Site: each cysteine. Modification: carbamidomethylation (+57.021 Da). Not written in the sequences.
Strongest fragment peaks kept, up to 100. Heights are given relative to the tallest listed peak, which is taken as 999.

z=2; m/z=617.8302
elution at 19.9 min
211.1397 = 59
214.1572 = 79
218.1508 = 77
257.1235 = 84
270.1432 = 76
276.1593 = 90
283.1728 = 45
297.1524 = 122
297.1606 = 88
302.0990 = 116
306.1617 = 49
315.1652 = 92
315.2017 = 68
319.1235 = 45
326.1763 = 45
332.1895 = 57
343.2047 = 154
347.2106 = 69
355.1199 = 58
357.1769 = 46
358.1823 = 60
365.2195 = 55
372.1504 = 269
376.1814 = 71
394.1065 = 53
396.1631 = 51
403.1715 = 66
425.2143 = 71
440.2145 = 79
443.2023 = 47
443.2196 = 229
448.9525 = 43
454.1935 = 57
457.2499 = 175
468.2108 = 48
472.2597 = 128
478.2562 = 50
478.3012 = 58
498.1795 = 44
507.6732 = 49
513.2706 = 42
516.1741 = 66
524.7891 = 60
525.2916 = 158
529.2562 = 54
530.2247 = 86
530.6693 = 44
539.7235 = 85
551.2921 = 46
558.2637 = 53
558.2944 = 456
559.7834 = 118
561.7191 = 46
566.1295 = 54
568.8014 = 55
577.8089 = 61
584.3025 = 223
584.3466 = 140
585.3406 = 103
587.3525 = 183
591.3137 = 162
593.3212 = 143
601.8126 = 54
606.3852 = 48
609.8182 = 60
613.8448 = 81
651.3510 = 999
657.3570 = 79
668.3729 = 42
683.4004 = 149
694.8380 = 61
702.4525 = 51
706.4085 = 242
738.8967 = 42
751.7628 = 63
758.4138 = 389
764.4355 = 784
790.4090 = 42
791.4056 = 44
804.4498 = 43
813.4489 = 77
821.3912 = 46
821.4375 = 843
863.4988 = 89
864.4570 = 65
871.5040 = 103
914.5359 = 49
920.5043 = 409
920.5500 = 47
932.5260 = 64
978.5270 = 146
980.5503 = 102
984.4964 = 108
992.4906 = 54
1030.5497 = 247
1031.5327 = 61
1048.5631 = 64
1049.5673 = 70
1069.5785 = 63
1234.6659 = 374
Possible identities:
1) NAADVLPLM[+15.9949]FK (confidence 0.99)
Modifications: oxidation on M9; Intensity explained: 27%; Species: Saccharomyces cerevisiae; Measured neutral mass: 1233.646 Da
Ions assigned: 651.3510 y5 | 764.4355 y6 | 372.1504 b4 | 584.3025 b6 | 587.3525 y5-CH4SO | 525.2916 y9²⁺ | 978.5270 y8 | 863.4988 y7 | 257.1235 b3 | 1049.5673 y9 | 355.1199 b4-NH3 | 454.1935 b5-NH3 | 914.5359 y8-CH4SO | 357.1769 int. AADV | 326.1763 y5²⁺

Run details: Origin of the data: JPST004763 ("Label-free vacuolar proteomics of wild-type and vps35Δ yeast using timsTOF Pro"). Material from Saccharomyces cerevisiae was analysed. Vacuoles were isolated from wild-type and vps35 deletion Saccharomyces cerevisiae grown to stationary phase and analysed by label-free proteomics. The aim was to identify retromer cargoes that accumulate in vacuoles when the retromer subunit Vps35 is missing. The sample: strain: BY4741; material: isolated vacuoles; genotype: vps35 deletion; time: stationary phase. Digest: trypsin. Instrument: timsTOF Pro.